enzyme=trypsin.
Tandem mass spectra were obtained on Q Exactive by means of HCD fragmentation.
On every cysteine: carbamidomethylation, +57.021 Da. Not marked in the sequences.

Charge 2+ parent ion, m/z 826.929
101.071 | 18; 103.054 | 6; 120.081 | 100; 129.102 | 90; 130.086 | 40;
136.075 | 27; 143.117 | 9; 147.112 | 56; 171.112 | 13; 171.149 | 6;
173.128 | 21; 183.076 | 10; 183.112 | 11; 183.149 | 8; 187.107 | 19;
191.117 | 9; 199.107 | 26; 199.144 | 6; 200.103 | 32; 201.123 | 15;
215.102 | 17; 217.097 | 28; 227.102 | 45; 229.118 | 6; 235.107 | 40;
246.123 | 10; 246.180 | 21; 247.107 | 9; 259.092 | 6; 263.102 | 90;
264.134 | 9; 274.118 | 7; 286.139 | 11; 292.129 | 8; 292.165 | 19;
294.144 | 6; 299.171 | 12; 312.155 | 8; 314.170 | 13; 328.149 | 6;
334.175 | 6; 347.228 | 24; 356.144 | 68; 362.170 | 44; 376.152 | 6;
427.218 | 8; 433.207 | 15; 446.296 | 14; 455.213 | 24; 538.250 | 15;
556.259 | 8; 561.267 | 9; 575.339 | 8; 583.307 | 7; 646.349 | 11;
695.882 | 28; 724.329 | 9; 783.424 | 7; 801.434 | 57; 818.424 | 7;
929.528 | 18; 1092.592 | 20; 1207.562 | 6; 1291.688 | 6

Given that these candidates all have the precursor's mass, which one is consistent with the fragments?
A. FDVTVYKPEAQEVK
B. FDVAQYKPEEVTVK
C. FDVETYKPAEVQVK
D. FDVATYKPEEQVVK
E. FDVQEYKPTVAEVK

Choose B, FDVAQYKPEEVTVK. Matched b and y ions: 8 for A, 17 for B, 7 for C, 8 for D and 7 for E.

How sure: confident
Interpreted peaks:
m/z 147.11: y1
m/z 246.18: y2
m/z 347.23: y3
m/z 446.30: y4
m/z 575.34: y5
m/z 801.43: y7
m/z 929.53: y8
m/z 1092.59: y9
m/z 1291.69: y11
m/z 646.35: y11++
m/z 695.88: y12++
m/z 263.10: b2
m/z 362.17: b3
m/z 433.21: b4
m/z 561.27: b5
m/z 724.33: b6
m/z 1207.56: b10
m/z 129.10: y1-H2O
m/z 130.09: y1-NH3
m/z 783.42: y7-H2O
m/z 235.11: a2
m/z 334.18: a3
m/z 143.12: VA-CO internal
m/z 171.11: VA internal
m/z 173.13: VT-CO internal
m/z 183.11: VT-H2O internal
m/z 187.11: DV-CO internal
m/z 199.11: PE-CO internal
m/z 200.10: AQ internal
m/z 201.12: VT internal
m/z 215.10: DV internal
m/z 227.10: PE internal
m/z 229.12: EV internal
m/z 259.09: EE internal
m/z 264.13: QY-CO internal
m/z 286.14: DVA internal
m/z 292.13: QY internal
m/z 292.17: YK internal
m/z 299.17: VAQ internal
m/z 356.14: PEE internal
m/z 455.21: PEEV internal
m/z 556.26: PEEVT internal
m/z 101.07: immonium Q
m/z 120.08: immonium F
m/z 136.08: immonium Y